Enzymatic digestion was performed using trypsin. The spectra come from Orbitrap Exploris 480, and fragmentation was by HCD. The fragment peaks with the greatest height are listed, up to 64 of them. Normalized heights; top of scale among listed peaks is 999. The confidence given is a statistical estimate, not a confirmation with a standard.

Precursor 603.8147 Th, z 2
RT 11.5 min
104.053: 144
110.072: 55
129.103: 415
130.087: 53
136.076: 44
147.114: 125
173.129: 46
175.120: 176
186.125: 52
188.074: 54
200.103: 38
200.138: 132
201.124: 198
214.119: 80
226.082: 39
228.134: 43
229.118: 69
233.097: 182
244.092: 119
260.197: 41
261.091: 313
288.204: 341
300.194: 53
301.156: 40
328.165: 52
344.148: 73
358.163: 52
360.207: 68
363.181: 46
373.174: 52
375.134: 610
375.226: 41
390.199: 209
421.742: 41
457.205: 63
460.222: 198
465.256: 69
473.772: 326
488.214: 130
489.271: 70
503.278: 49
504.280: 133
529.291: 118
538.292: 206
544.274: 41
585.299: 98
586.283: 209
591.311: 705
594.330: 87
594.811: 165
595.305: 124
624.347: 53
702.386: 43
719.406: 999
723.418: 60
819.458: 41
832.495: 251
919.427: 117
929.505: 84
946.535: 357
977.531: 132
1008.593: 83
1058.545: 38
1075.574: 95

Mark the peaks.
104.053 Imm-M; 175.120 y1; 200.138 int NI-CO; 226.082 int EN-H2O; 228.134 int NI; 233.097 a2; 244.092 int EN; 261.091 b2; 288.204 y2; 360.207 y6^2+; 375.134 b3; 460.222 a4; 465.256 y8-NH3^2+; 473.772 y8^2+; 488.214 b4; 504.280 y4; 529.291 y9-H2O^2+; 538.292 y9^2+; 591.311 y5; 594.811 precursor-H2O^2+; 595.305 precursor-NH3^2+; 702.386 y6-NH3; 719.406 y6; 832.495 y7; 919.427 b8; 929.505 y8-NH3; 946.535 y8; 1058.545 y9-NH3; 1075.574 y9

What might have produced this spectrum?
MENIKSSEIR
Assignment confidence: 0.99
Close rivals: none

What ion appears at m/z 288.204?
The ion y2 accounts for m/z 288.204: the last 2 residues (IR), charge 1+.

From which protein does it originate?
Aminotransferase (Subgroup I) (MMP0096, Q6M122, Methanococcus maripaludis), residues 9 to 18.